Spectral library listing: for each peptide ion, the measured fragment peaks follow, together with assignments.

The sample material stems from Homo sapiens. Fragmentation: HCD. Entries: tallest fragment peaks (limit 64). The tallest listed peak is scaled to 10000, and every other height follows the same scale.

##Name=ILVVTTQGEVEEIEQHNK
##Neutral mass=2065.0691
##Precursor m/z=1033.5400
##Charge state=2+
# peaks
m/z 118.004, Int. 525
m/z 149.459, Int. 610
m/z 192.402, Int. 789
m/z 199.180, Int. 2386 <a2>
m/z 215.141, Int. 717
m/z 227.175, Int. 8793 <b2>
m/z 240.570, Int. 797
m/z 261.157, Int. 1032 <y2>
m/z 326.243, Int. 10000 <b3>
m/z 357.593, Int. 988
m/z 398.213, Int. 1705 <y3>
m/z 526.277, Int. 1409 <y4>
m/z 609.396, Int. 1556 <b6-H2O>
m/z 655.309, Int. 1589 <y5>
m/z 755.459, Int. 1381 <b7>
m/z 768.400, Int. 1519 <y6>
m/z 821.384, Int. 1388 <y14^2>
m/z 870.917, Int. 3624 <y15^2>
m/z 897.437, Int. 1615 <y7>
m/z 1015.504, Int. 1547
m/z 1016.509, Int. 1678
m/z 1026.480, Int. 1653 <y8>
m/z 1125.565, Int. 2022 <y9>
m/z 1254.577, Int. 1432 <y10>
m/z 1311.625, Int. 9536 <y11>
m/z 1536.839, Int. 1446
m/z 1540.734, Int. 3918 <y13>
m/z 1541.715, Int. 3996
m/z 1641.785, Int. 5228 <y14>
m/z 1703.601, Int. 1348
m/z 1740.849, Int. 1863 <y15>
//
How sure: 99%